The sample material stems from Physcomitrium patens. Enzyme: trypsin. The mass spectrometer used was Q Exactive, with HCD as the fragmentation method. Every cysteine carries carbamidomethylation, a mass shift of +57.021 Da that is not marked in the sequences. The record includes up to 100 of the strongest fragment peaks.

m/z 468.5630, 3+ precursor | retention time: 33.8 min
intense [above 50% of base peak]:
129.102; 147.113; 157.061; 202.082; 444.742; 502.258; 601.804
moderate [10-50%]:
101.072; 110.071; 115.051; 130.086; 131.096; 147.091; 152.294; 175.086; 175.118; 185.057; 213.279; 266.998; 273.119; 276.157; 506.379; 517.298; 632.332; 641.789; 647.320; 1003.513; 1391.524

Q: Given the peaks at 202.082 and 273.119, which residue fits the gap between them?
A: A residue mass of 71.037, that of alanine (A), matches the observed gap of 71.037.

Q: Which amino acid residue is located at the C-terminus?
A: It is lysine (K).

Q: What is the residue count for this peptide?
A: Length: 13 residues.

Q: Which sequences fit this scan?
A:
  SNAQDAGKDLQEK (confidence 0.99)

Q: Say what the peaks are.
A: 147.113 [y1+] | 276.157 [y2+] | 517.298 [y4+] | 632.332 [y5+] | 444.742 [y8++] | 1003.513 [y9+] | 502.258 [y9++] | 601.804 [y11++] | 202.082 [b2+] | 273.119 [b3+] | 129.102 [y1-H2O+] | 130.086 [y1-NH3+] | 185.057 [b2-NH3+] | 101.072 [Imm-Q]

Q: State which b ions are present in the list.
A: b2 and b3.

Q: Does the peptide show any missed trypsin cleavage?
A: 1, namely after K8.

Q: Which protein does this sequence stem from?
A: Uncharacterized protein (LOC112279820, A0A2K1KWK7), residues 186 to 198 (shared; other genes: 1).

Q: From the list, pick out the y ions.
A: y1, y2, y4, y5, y8, y9 and y11.